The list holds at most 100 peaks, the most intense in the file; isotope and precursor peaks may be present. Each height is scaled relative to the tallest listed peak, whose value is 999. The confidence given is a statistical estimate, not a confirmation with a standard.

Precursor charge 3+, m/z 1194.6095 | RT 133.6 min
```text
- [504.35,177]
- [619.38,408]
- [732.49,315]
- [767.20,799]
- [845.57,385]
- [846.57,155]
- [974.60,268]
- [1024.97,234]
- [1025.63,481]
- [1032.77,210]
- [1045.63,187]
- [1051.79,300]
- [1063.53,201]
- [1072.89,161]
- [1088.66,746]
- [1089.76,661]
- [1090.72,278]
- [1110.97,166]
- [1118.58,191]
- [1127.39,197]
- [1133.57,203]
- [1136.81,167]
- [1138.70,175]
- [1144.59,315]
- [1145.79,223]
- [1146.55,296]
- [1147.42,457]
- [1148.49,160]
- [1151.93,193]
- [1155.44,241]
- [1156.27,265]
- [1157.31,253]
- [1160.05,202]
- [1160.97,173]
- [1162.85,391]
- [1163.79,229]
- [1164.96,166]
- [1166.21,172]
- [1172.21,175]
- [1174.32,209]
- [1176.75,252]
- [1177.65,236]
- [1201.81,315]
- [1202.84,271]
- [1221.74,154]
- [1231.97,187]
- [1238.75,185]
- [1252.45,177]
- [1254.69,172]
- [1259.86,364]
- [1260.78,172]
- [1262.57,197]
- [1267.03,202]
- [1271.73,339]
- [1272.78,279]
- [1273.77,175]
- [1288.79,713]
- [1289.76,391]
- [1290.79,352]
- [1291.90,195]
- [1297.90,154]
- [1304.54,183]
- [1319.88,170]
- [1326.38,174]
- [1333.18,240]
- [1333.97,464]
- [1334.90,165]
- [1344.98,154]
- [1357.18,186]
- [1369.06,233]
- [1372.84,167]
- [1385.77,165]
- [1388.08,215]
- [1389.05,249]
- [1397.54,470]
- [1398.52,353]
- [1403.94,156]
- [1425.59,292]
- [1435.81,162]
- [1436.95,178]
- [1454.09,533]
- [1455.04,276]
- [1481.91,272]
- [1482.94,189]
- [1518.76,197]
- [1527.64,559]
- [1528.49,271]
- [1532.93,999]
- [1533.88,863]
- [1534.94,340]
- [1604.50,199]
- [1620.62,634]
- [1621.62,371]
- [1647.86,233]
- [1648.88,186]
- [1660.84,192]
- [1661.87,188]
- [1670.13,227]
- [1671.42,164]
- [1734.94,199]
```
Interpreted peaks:
y4+: 504.35
y5+ +D: 619.38
y6+ +L: 732.49
y7+ +L: 845.57
y8+ +E: 974.60
y11+ +SLN[+0.9840]: 1289.76
y12+ +F: 1436.95
y13+ +P: 1533.88
y14+ +D: 1648.88
y18++: 1032.77
y20++ +LD: 1146.55
y23++ +FVQ: 1333.97
y24++ +Q: 1397.54
y25++ +L: 1454.09
y26++ +F: 1527.64
b10+: 1162.85
b12+ +QL: 1403.94
b20++: 1147.42
b28++: 1604.50
b29++ +L: 1660.84
b9-H2O+: 1045.63
y7+ iso1: 846.57
b10+ iso1: 1163.79
y13+ iso1: 1534.94
Rank 1: ELVGEFLQFVQLDKEASDPFSLN[+0.9840]ELLDELSR [outside chance, 30%] or ELVGEFLQFVQLDKEASDPFSLNELLDELSR via the M+1 peak [outside chance, 15%]
Either deamidation, or the instrument picked a heavier isotope.
Measured neutral mass: 3580.807 Da

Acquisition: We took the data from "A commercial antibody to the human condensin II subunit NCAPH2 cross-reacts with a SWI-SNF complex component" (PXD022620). Sample: Homo sapiens. The sample: extract: on-bead tryptic digest of immunoprecipitate; method: Orbitrap Fusion Lumos, 50 cm C18 column. Proteins were proteolysed with trypsin. Precursor fragmentation: CID. Fragment tolerance: 0.5 m/z.